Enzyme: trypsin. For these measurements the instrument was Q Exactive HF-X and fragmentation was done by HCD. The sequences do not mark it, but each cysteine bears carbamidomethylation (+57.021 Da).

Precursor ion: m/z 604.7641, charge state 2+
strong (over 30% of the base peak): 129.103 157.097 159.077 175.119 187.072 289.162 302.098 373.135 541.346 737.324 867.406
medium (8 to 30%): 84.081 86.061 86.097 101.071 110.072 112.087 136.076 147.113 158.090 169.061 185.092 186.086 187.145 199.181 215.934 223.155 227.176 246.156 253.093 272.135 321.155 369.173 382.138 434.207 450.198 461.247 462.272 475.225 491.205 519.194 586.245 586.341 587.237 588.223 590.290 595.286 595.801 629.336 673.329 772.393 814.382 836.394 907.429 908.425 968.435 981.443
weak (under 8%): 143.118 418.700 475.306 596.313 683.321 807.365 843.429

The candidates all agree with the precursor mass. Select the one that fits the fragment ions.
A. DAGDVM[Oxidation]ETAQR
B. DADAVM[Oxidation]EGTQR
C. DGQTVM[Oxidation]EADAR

B, peptide DADAVM[Oxidation]EGTQR. b and y ions matched to peaks: 2 for A, 10 for B and 4 for C.

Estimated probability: 99%
Peak annotations: y1 175.12, y4 461.25, y5 590.29, y6 737.32, y7 836.39, y7^2 418.70, y8 907.43, b2 187.07, b3 302.10, b4 373.14, y1-NH3 158.09, y6-CH4SO 673.33, y7-CH4SO 772.39, y8-CH4SO 843.43, b2-H2O 169.06, a2 159.08, imm Q 101.07, imm R-NH3 112.09